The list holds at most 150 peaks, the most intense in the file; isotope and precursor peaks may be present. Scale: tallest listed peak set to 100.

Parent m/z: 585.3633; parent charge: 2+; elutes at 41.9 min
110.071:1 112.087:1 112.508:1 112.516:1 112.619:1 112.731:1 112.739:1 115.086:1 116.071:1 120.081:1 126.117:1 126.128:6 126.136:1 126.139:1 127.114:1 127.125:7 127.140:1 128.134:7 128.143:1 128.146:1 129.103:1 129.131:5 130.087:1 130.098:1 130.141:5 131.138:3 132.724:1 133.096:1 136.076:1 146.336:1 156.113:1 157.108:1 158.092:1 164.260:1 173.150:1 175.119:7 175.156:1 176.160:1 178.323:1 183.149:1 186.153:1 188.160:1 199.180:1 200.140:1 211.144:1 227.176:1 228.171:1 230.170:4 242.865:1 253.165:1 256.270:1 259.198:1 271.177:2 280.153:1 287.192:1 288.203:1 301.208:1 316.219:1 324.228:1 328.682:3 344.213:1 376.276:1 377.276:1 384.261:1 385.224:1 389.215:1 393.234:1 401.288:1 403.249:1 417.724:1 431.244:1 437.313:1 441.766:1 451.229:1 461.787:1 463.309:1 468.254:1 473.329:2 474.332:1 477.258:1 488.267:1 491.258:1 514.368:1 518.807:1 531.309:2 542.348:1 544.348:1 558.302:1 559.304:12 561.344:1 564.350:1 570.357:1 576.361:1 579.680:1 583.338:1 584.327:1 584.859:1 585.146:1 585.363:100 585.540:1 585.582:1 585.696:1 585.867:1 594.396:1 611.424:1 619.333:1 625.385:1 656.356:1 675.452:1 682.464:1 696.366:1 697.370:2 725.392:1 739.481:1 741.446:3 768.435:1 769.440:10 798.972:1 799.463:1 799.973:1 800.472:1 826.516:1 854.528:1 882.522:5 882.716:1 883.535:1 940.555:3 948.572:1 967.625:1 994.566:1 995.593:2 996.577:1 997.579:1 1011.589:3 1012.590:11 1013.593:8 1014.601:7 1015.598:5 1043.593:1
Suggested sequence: [TMT6plex]-GGSGAPILLR
Probability: 99%
PTMs: a TMT 6/10/11-plex tag on the N-terminus; Elemental formula: C49[13C]4H93N14[15N]O14; Calculated mass: 1168.7131 Da; Precursor error: -0.9 ppm; Matched intensity: 73%; Cleavages seen: 9 of 9; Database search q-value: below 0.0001; Source protein: Persulfide dioxygenase ETHE1, mitochondrial (ETHE1, O95571); Taxon: Homo sapiens
Annotated peaks:
* 175.119 = y1
* 288.203 = y2
* 401.288 = y3
* 514.368 = y4
* 611.424 = y5
* 682.464 = y6
* 739.481 = y7
* 826.516 = y8
* 287.192 = b1
* 344.213 = b2
* 431.244 = b3
* 488.267 = b4
* 559.304 = b5
* 656.356 = b6
* 769.440 = b7
* 882.522 = b8
* 157.108 = y1-H2O
* 158.092 = y1-NH3
* 271.177 = y2-NH3
* 384.261 = y3-NH3
* 594.396 = y5-NH3
* 259.198 = a1
* 316.219 = a2
* 403.249 = a3
* 531.309 = a5
* 741.446 = a7
* 854.528 = a8
* 576.361 = p-H2O^2
* 585.363 = p^2
* 183.149 = internal PI-CO
* 199.180 = internal IL-CO
* 211.144 = internal PI
* 227.176 = internal IL
* 324.228 = internal PIL
* 437.313 = internal PILL
* 112.087 = imm. R-NH3
* 230.170 = intact tag
* 126.117 = reporter ion
* 126.128 = reporter ion
* 126.136 = reporter ion
* 127.125 = reporter ion
* 128.134 = reporter ion
* 128.143 = reporter ion
* 129.131 = reporter ion
* 130.141 = reporter ion
* 131.138 = reporter ion

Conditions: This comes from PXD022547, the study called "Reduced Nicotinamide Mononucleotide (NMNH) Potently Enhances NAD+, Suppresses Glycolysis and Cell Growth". Taxonomy: Homo sapiens. Sample conditions: material: cultured cells. The peptides come from proteins digested with trypsin. Data were collected with HCD fragmentation on Orbitrap Fusion Lumos.